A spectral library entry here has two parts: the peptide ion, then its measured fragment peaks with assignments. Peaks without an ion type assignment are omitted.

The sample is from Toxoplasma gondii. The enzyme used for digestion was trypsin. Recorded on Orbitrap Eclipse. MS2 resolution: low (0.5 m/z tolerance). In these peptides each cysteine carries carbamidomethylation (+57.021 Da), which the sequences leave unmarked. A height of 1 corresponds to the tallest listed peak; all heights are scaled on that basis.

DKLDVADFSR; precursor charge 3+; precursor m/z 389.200
mz 86.09 | i 0.323 | annotation imm L/I / mz 87.98 | i 0.120 | annotation a1 or y1^2 / mz 120.09 | i 0.863 | annotation imm F / mz 175.14 | i 0.462 | annotation y1 / mz 226.12 | i 0.139 | annotation b2-H2O /
mz 244.11 | i 0.200 | annotation b2 / mz 245.14 | i 0.210 | annotation y2-NH3 / mz 262.15 | i 0.442 | annotation y2 / mz 357.14 | i 0.179 | annotation b3 / mz 409.27 | i 0.875 | annotation y3 /
mz 410.28 | i 0.262 | annotation y3 iso1 / mz 472.26 | i 0.581 | annotation b4 / mz 473.21 | i 0.154 | annotation b4 iso1 / mz 507.27 | i 0.139 | annotation y4-NH3 / mz 524.27 | i 1.000 | annotation y4 /
mz 525.23 | i 0.371 | annotation y4 iso1 / mz 571.35 | i 0.462 | annotation b5 / mz 572.30 | i 0.127 | annotation b5 iso1 / mz 595.36 | i 0.272 | annotation y5
Estimated confidence: 99%

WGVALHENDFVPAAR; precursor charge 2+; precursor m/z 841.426
mz 110.05 | i 0.186 | annotation imm H / mz 175.15 | i 0.246 | annotation y1 / mz 244.14 | i 0.406 | annotation b2 / mz 343.14 | i 0.283 | annotation b3 / mz 414.29 | i 0.758 | annotation y4 or b4 /
mz 499.45 | i 0.190 | annotation a5 / mz 578.45 | i 0.579 | annotation y10^2 / mz 634.75 | i 0.218 | annotation y11^2 or b11^2 / mz 636.50 | i 0.254 | annotation a6 / mz 660.50 | i 0.329 | annotation y6 /
mz 664.42 | i 0.200 | annotation b6 / mz 670.83 | i 0.500 | annotation y12^2 / mz 748.72 | i 0.481 | annotation y14^2 / mz 775.48 | i 0.225 | annotation y7 / mz 793.49 | i 0.191 | annotation b7 /
mz 889.56 | i 0.510 | annotation y8 / mz 1018.54 | i 0.816 | annotation y9 / mz 1019.54 | i 0.445 | annotation y9 iso1 / mz 1022.60 | i 0.290 | annotation b9 / mz 1155.64 | i 1.000 | annotation y10 /
mz 1156.65 | i 0.369 | annotation y10 iso1 / mz 1268.71 | i 0.602 | annotation y11 / mz 1269.80 | i 0.253 | annotation y11 iso1 / mz 1339.79 | i 0.181 | annotation y12 / mz 1438.75 | i 0.198 | annotation y13
Estimated confidence: 99%

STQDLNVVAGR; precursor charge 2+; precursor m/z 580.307
mz 86.10 | i 0.293 | annotation imm L/I / mz 175.10 | i 0.248 | annotation y1 / mz 299.16 | i 0.845 | annotation b3-H2O / mz 303.21 | i 0.389 | annotation y3 / mz 402.27 | i 0.546 | annotation y4 /
mz 432.33 | i 0.284 | annotation b4 / mz 501.31 | i 0.379 | annotation y5 / mz 615.46 | i 0.802 | annotation y6 / mz 616.50 | i 0.284 | annotation y6 iso1 / mz 728.56 | i 0.493 | annotation y7 /
mz 843.59 | i 1.000 | annotation y8 / mz 844.70 | i 0.236 | annotation y8 iso1 / mz 857.64 | i 0.231 | annotation b8 / mz 971.61 | i 0.323 | annotation y9
Estimated confidence: 99%